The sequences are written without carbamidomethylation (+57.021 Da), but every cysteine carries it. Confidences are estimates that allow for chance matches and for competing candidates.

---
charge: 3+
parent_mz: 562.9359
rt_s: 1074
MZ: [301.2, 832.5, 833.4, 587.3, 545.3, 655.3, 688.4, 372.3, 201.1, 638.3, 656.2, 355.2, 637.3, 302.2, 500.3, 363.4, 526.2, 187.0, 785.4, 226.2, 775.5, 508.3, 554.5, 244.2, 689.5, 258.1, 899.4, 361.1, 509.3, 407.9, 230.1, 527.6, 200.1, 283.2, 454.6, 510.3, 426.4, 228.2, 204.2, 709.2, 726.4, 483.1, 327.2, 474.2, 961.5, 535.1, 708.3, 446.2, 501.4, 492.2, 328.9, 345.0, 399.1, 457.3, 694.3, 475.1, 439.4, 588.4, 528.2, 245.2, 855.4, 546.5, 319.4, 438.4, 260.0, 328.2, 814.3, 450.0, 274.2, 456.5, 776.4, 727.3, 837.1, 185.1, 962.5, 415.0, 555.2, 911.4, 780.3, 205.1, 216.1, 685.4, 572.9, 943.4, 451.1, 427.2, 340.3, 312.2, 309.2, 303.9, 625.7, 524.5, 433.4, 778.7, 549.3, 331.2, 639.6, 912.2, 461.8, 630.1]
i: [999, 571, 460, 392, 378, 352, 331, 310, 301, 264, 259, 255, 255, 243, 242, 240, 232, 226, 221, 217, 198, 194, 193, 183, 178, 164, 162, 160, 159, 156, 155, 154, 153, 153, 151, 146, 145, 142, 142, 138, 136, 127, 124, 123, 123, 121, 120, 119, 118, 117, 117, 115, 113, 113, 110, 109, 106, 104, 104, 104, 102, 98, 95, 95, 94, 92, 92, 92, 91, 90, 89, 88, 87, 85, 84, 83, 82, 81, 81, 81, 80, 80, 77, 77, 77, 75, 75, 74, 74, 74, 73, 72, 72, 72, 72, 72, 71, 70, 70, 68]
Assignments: 204.2: y(2) | 230.1: b(2) | 283.2: b(3)-H2O or y(3)-H2O | 301.2: y(3) | 355.2: y(4)-NH3 | 372.3: y(4) | 500.3: y(5) | 526.2: b(6) | 587.3: y(6) | 588.4: y(6) isotope | 637.3: b(7)-H2O | 638.3: b(7)-NH3 | 655.3: b(7) | 688.4: y(7) | 689.5: y(7) isotope | 726.4: b(8) | 775.5: y(8) | 776.4: y(8) isotope | 832.5: y(9) | 855.4: b(9) | 961.5: y(10) | 962.5: y(10) isotope
Shortlist: {"QTAPGAEAEGSTSQAPGK": "secure, 99%"}
Molecular formula: C68H111N21O29 | Precursor mass error: +0.1 ppm | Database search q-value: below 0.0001 | Residues whose order the peaks leave open: Q1-T2, A3-A6, G17-K18

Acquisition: Material from Mus musculus was analysed. Recorded for this sample: material: oncogene-expressing (E1A, HRas G12V) mouse embryonic fibroblasts; genotype: Rnf144b knockdown (shRNA); medium: DMEM with 10% FBS. Proteins were subjected to digestion with trypsin. Precursors were fragmented using HCD; instrument: Orbitrap Eclipse. Fragments were measured at unit resolution, so match them within 0.5 m/z.